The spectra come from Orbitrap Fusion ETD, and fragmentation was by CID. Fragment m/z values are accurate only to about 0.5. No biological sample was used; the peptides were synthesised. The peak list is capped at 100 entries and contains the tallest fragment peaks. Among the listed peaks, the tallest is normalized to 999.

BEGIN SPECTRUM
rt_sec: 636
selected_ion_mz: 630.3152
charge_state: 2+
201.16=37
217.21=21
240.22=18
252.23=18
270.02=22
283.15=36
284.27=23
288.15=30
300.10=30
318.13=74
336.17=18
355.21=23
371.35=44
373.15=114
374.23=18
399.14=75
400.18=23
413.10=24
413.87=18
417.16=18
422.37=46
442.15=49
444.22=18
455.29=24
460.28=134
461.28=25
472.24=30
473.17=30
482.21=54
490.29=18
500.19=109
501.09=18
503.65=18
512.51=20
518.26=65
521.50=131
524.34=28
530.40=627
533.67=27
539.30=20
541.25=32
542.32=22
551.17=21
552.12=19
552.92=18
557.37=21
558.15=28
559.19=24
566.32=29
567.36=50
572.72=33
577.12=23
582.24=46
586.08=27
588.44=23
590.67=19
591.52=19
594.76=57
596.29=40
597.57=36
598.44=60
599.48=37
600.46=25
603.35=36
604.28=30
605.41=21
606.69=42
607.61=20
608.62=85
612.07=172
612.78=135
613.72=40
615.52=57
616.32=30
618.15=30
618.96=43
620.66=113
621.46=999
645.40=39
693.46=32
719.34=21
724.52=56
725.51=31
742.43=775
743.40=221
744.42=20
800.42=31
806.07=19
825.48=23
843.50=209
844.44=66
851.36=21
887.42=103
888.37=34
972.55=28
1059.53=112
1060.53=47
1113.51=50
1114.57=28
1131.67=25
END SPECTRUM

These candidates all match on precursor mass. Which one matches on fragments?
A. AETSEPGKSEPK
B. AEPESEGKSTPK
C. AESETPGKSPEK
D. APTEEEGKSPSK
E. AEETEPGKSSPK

C fits best.

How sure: confident
Peaks accounted for: 201.16: b2 | 288.15: b3 | 355.21: y3-H2O | 373.15: y3 | 374.23: y3 M+1 | 399.14: b4-H2O | 417.16: b4 | 460.28: y4 | 461.28: y4 M+1 | 500.19: b5-H2O | 501.09: b5-H2O M+1 | 518.26: b5 | 521.50: y10-H2O^2 | 530.40: y10^2 | 588.44: y5 | 621.46: p-H2O^2 | 645.40: y6 | 742.43: y7 | 743.40: y7 M+1 | 800.42: b8 | 825.48: y8-H2O | 843.50: y8 | 844.44: y8 M+1 | 887.42: b9 | 888.37: b9 M+1 | 972.55: y9 | 1059.53: y10 | 1060.53: y10 M+1 | 1113.51: b11 | 1114.57: b11 M+1